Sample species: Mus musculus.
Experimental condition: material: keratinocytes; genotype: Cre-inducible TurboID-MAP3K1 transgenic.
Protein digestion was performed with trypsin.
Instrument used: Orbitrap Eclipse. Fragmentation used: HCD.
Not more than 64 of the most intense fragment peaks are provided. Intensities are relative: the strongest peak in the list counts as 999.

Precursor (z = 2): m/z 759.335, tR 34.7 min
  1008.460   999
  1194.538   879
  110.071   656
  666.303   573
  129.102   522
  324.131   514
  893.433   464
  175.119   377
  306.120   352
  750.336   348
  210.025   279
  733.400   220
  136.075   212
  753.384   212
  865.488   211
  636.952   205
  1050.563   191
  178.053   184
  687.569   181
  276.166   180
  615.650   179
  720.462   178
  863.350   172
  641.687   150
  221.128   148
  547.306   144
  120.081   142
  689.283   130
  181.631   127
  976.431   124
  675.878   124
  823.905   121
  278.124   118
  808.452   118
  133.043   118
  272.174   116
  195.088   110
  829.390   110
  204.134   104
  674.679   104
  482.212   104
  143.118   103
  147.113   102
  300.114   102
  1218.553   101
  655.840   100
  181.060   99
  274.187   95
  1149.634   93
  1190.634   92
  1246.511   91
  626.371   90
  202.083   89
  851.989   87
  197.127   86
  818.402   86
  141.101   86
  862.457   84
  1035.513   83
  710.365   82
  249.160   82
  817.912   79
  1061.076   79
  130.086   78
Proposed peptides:
  EGHWDC[Carbamidomethyl]SVC[Carbamidomethyl]LVR [99%]
Modifications: carbamidomethylation on C6 and carbamidomethylation on C9; Theoretical neutral mass: 1516.6551 Da; Intensity explained: 47%; Cleavages seen: 8 of 11; From protein: E3 SUMO-protein ligase RanBP2 (Ranbp2, Q9ERU9); Species: Mus musculus
Assignments:
110.07 → imm. H
133.04 → imm. C(cam)
175.12 → y1
195.09 → int(GH)
274.19 → y2
306.12 → b3-H2O
324.13 → b3
547.31 → y4
666.30 → y10++
733.40 → y6
750.34 → precursor-H2O++
893.43 → y7
1008.46 → y8
1194.54 → y9